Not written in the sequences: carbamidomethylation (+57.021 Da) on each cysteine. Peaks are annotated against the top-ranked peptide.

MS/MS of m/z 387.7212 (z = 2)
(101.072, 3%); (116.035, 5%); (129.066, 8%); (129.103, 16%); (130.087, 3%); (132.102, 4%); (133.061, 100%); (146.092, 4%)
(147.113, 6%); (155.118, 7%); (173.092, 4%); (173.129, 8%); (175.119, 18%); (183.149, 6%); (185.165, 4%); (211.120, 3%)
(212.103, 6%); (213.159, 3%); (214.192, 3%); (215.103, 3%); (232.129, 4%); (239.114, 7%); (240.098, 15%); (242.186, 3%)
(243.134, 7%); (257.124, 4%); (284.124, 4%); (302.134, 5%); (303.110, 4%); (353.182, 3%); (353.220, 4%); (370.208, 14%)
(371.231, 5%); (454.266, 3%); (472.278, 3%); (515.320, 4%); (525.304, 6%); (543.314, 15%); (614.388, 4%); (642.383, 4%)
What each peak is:
133.06 → y(1)+ +N
232.13 → y(2)+ +V
242.19 → b(2)+ +KL
371.23 → b(3)+ +E
472.28 → b(4)+ +T
543.31 → b(5)+ +A
642.38 → b(6)+ +V
116.04 → y(1)-NH3+
215.10 → y(2)-NH3+
353.22 → b(3)-H2O+
454.27 → b(4)-H2O+
525.30 → b(5)-H2O+
214.19 → a(2)+
515.32 → a(5)+
614.39 → a(6)+
173.09 → internal TA
243.13 → internal LE
284.12 → internal ETA-H2O
302.13 → internal ETA
Top hit: KLETAVN, probability 0.98
Error: -0.6 ppm; Bonds covered: 5 of 6; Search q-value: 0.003; Source protein: Non-selective voltage-gated ion channel VDAC1 (VDAC1, P21796); Location: 201-207; Species: Homo sapiens; Order taken from the database: K1-L2

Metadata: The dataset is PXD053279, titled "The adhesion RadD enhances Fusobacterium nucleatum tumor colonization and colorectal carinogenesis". The sample was taken from Homo sapiens. Recorded for this sample: strain: HCT116 (prey membrane proteins); material: streptavidin pull-down eluate; genotype: radD deletion F. nucleatum bait; treatment: bait: biotinylated F. nucleatum membrane proteins. The digesting enzyme was trypsin. How were the spectra acquired? On Q Exactive HF, using HCD.